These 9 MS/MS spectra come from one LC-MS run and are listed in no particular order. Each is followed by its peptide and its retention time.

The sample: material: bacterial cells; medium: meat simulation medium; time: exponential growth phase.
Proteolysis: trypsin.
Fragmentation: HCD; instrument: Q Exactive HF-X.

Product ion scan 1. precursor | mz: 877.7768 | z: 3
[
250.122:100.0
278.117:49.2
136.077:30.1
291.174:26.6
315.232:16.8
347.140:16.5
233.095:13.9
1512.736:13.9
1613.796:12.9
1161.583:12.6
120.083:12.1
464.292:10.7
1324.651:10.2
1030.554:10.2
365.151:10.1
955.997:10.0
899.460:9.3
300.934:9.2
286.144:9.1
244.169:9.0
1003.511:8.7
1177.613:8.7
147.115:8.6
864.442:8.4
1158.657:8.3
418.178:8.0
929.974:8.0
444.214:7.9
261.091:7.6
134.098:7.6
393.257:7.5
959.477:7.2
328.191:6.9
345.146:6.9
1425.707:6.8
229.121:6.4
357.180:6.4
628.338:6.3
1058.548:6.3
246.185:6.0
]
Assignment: NYSAGEVIALTSTYMNSEHVAFVK
Probability correct: 0.99
What each peak is:
120.083 imm(F)
136.077 imm(Y)
147.115 y1
229.121 int. EV
246.185 y2
250.122 a2
261.091 b2-NH3
278.117 b2
286.144 int. GEV
345.146 int. SAGE
347.140 b3-H2O
357.180 int. AGEV
365.151 b3
393.257 y3
418.178 b4-H2O
464.292 y4
899.460 y16^2
955.997 y17^2
1030.554 y9
1161.583 y10
1177.613 y22^2
1324.651 y11
1425.707 y12
1512.736 y13
1613.796 y14
Retention time: 59.9 min

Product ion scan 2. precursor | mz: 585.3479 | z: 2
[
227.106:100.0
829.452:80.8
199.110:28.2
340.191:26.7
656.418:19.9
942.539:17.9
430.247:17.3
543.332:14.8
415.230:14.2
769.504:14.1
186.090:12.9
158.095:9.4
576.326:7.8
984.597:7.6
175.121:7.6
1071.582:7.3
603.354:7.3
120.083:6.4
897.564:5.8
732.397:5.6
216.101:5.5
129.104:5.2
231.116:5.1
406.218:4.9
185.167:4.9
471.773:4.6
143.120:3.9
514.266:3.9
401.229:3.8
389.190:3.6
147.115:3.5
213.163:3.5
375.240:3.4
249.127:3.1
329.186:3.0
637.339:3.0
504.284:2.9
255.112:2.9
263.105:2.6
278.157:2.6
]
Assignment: NASQLILPASR
Probability correct: 0.90
What each peak is:
158.095 a2
175.121 y1
186.090 b2
255.112 b3-H2O
329.186 int. SQL
430.247 y4
514.266 b5
543.332 y5
656.418 y6
769.504 y7
897.564 y8
984.597 y9
Likely also present: PELPEVETVR (2+), giving b2 227.106, b3 340.191, y3 375.240, y4 504.284, y5 603.354, y6 732.397, y7 829.452, y8 942.539, y9 1071.582
Retention time: 43.5 min

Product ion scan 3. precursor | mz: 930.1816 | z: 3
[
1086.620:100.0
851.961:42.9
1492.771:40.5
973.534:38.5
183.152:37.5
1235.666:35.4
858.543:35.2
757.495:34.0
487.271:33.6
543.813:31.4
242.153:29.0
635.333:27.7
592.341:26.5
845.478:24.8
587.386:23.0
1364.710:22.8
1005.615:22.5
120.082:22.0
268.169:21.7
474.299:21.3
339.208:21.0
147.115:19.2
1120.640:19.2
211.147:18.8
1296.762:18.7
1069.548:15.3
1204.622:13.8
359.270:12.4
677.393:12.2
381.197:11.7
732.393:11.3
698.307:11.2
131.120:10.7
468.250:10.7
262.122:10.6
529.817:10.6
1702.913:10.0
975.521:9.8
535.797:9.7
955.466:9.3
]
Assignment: LQANAHPIQLPIGAEDDFTGIIDLVK
Probability correct: 0.99
What each peak is:
120.082 imm(F)
147.115 y1
183.152 int. PI-CO
211.147 int. PI
242.153 b2
268.169 int. PIG
339.208 int. PIQ
359.270 y3
468.250 int. PIGAE
474.299 y4
487.271 b9^2
543.813 b10^2
587.386 y5
592.341 b11^2
635.333 b6
677.393 b13^2
732.393 b7
757.495 y7
845.478 b8
851.961 y16^2
858.543 y8
973.534 b9
1005.615 y9
1086.620 b10
1120.640 y10
1235.666 y11
1296.762 b12
1364.710 y12
1492.771 y14
1702.913 y16
Retention time: 64.7 min

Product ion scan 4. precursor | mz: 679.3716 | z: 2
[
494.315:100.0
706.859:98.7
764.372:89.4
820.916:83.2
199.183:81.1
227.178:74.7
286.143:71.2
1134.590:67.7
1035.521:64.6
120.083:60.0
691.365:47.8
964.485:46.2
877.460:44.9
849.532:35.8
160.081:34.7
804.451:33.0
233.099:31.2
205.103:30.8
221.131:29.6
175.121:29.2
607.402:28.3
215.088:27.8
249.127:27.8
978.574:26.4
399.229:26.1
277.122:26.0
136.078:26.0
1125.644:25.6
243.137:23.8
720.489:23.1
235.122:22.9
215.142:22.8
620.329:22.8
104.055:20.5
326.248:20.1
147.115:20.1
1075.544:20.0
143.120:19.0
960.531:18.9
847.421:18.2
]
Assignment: MTFEEILPHLK
Probability correct: 0.99
What each peak is:
104.055 imm(M)
120.083 imm(F)
147.115 y1
205.103 a2
215.088 b2-H2O
233.099 b2
494.315 y4
607.402 y5
720.489 y6
849.532 y7
978.574 y8
1125.644 y9
Retention time: 56.5 min

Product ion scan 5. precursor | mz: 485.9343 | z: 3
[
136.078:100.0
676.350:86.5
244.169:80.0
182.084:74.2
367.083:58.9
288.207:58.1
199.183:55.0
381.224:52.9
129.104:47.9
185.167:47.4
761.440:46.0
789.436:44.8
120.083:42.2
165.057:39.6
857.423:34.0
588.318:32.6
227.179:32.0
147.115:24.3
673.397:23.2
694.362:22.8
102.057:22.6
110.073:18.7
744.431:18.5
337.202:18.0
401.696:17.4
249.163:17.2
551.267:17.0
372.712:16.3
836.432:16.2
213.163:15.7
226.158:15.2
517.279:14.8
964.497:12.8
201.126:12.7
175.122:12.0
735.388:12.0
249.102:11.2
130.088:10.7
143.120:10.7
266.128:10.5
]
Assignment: ILQHQTFANDLR
Probability correct: 0.99
What each peak is:
110.073 imm(H)
120.083 imm(F)
175.122 y1
199.183 a2
227.179 b2
288.207 y2
517.279 y4
588.318 y5
735.388 y6
836.432 y7
964.497 y8
Retention time: 38.2 min

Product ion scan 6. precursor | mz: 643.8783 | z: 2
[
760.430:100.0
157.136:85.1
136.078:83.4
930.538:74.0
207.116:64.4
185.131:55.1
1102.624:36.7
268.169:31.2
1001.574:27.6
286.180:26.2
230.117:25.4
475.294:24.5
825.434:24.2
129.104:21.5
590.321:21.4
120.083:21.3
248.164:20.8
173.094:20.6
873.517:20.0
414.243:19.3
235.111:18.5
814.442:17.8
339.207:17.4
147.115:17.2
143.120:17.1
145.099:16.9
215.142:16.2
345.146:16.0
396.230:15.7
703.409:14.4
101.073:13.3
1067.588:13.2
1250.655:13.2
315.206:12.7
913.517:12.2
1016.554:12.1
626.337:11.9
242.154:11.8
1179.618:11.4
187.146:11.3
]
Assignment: AITAGIGLDAGVTK
Probability correct: 0.99
What each peak is:
129.104 y1-H2O
145.099 int. TA-CO
147.115 y1
157.136 a2
173.094 int. TA
185.131 b2
187.146 int. IT-CO
215.142 int. IT
230.117 int. TAG
242.154 int. AGI
248.164 y2
268.169 b3-H2O
286.180 b3
339.207 b4-H2O
396.230 b5-H2O
414.243 b5
475.294 y5
590.321 y6
703.409 y7
760.430 y8
873.517 y9
913.517 y10-NH3
930.538 y10
1001.574 y11
1102.624 y12
Retention time: 46.2 min

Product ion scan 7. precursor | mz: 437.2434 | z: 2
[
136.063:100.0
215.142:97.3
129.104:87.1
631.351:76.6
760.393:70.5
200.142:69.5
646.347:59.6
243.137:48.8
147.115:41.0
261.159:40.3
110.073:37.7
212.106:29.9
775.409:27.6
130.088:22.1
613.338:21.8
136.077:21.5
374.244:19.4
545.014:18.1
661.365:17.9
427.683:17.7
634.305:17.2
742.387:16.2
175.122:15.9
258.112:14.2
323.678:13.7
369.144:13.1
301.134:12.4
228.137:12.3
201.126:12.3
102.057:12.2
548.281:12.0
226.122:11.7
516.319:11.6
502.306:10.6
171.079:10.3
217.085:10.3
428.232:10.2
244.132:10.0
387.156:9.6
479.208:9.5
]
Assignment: LEEQLNK
Probability correct: 0.99
What each peak is:
102.057 imm(E)
129.104 y1-H2O
130.088 y1-NH3
147.115 y1
200.142 int. LN-CO
215.142 a2
228.137 int. LN
243.137 b2
244.132 y2-NH3
258.112 int. EQ
261.159 y2
369.144 int. EEQ-H2O
374.244 y3
387.156 int. EEQ
502.306 y4
613.338 y5-H2O
631.351 y5
742.387 y6-H2O
760.393 y6
Retention time: 27.6 min

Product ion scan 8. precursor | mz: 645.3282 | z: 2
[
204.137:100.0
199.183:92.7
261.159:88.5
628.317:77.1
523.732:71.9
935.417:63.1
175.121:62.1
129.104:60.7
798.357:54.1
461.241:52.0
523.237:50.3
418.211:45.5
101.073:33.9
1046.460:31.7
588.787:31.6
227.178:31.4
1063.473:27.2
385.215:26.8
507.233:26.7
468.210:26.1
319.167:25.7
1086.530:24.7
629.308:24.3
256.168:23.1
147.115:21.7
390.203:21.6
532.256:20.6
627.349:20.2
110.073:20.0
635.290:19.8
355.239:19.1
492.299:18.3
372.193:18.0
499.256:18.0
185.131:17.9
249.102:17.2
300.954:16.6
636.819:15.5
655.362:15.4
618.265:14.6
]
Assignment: IIQHYQGMDGK
Probability correct: 0.99
What each peak is:
101.073 imm(Q)
110.073 imm(H)
129.104 y1-H2O
147.115 y1
199.183 a2
204.137 y2
227.178 b2
319.167 y3
355.239 b3
468.210 y8^2
492.299 b4
507.233 y5
523.237 y9-H2O^2
523.732 y9-NH3^2
588.787 y10^2
618.265 y6-NH3
635.290 y6
636.819 p-NH3^2
655.362 b5
798.357 y7
935.417 y8
1046.460 y9-NH3
1063.473 y9
1086.530 b9
Retention time: 28.8 min

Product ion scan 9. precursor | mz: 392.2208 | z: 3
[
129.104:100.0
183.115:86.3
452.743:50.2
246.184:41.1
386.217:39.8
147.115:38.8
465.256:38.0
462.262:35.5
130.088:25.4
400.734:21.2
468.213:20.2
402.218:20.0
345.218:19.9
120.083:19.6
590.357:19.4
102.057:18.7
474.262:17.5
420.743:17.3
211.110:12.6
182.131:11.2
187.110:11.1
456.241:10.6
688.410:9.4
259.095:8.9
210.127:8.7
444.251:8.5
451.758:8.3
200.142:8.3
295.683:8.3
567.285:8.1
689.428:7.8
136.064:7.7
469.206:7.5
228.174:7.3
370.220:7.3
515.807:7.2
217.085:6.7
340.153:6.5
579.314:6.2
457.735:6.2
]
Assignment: QVEEVKSEVK
Probability correct: 0.99
What each peak is:
102.057 imm(E)
129.104 y1-H2O
130.088 y1-NH3
147.115 y1
200.142 a2
210.127 b2-H2O
211.110 b2-NH3
217.085 int. SE
228.174 y2-H2O
246.184 y2
259.095 int. EE
295.683 y5^2
340.153 b3-NH3
345.218 y6^2
386.217 p-H2O^3
400.734 y7-H2O^2
444.251 y4-H2O
462.262 y4
465.256 y8-H2O^2
468.213 b4-H2O
474.262 y8^2
567.285 b5-H2O
590.357 y5
689.428 y6
Retention time: 24.7 min